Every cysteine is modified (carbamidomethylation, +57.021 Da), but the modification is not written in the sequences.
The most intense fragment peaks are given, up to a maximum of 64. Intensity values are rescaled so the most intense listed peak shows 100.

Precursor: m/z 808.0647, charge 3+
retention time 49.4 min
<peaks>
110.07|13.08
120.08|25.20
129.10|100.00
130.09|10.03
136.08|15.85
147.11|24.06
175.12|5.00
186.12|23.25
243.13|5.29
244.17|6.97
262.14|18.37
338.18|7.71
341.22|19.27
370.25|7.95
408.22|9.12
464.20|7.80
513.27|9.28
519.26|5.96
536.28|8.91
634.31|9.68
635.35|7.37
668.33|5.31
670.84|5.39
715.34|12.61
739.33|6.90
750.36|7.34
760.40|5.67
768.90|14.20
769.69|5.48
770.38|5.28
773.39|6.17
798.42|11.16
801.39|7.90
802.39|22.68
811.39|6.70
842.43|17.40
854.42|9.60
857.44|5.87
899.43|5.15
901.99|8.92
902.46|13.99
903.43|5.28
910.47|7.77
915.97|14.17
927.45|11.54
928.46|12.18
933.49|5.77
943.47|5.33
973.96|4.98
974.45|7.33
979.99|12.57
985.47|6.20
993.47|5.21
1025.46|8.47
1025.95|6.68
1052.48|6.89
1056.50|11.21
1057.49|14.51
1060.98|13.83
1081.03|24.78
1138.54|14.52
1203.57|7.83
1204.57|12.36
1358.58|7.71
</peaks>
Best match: NERVSEGPRPFAPVFFQSDDK - very strong
Modifications: none
Elemental formula: C108H160N30O34
Calculated monoisotopic mass: 2421.1713 Da
Mass error: +0.4 ppm
Matched intensity: 47%
Taxon: Mus musculus
Order not fixed by the main ion series: N1-E6, G7-R9, P10-A12, S18-D19
What each peak is: 129.10 -> y1-H2O, 120.08 -> Imm-F, 1081.03 -> b19++, 147.11 -> y1, 802.39 -> precursor-NH3+++, 262.14 -> y2, 842.43 -> b15++, 1138.54 -> b20++, 768.90 -> b14++, 915.97 -> b16++, 715.34 -> b6, 979.99 -> b17++, 130.09 -> y1-NH3, 854.42 -> y15++, 513.27 -> b9++, 464.20 -> y4, 739.33 -> y6, 985.47 -> y8, 670.84 -> b12++
Probably co-isolated: LGKADETKDEQFEEYVQNFK (3+, m/z 806.72): 370.25 -> b4, 408.22 -> y3, 635.35 -> y5, 798.42 -> y6, 927.45 -> y7, 1056.50 -> y8, 1203.57 -> y9

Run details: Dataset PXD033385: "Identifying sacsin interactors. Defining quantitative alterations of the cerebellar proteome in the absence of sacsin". The study covers Homo sapiens and Mus musculus. Conditions of this sample: strain: C57BL/6; material: cerebellum; genotype: wild type; extract: whole tissue lysate (8 M urea); method: Orbitrap Exploris 480. Protease used: trypsin. The method of fragmentation was HCD.